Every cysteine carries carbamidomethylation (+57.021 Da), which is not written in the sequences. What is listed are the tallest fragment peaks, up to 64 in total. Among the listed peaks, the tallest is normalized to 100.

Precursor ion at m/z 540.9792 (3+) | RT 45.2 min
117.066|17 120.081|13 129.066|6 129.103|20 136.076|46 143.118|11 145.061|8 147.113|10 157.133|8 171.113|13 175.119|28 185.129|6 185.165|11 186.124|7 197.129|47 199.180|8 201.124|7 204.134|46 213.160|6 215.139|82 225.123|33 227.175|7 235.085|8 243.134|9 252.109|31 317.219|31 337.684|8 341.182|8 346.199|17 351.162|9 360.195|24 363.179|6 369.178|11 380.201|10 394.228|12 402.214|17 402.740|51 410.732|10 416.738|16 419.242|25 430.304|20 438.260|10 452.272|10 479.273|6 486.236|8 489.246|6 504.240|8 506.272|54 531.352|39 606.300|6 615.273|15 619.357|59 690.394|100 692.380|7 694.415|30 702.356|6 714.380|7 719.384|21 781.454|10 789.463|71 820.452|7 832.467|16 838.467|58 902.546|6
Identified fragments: 175.119 -> y1 +R, 419.242 -> y3 +PF, 506.272 -> y4 +S, 619.357 -> y5 +L, 690.394 -> y6 +A, 789.463 -> y7 +V, 902.546 -> y8 +I, 252.109 -> b2 +NH, 380.201 -> b3 +K, 606.300 -> b5 +PE, 719.384 -> b6 +L, 360.195 -> b6++, 832.467 -> b7 +I, 416.738 -> b7++, 402.214 -> y3-NH3, 489.246 -> y4-NH3, 235.085 -> b2-NH3, 363.179 -> b3-NH3, 702.356 -> b6-NH3, 120.081 -> imm. F
ID: NHKPELIVALSPFR 99%
PTMs: none; Calculated mass: 1619.9148 Da; Bond coverage: 10 of 13; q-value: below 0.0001; Source protein: Mannose-6-phosphate isomerase (manA, Q0RR92); Protein positions: 119-132; Taxon: Frankia alni; Observed mass: 1619.916 Da

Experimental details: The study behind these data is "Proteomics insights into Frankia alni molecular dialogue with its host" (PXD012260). The sample is from Frankia alni ACN14a. Sample conditions: strain: ACN14a. Digestion of the proteins employed trypsin. Acquisition instrument: Q Exactive.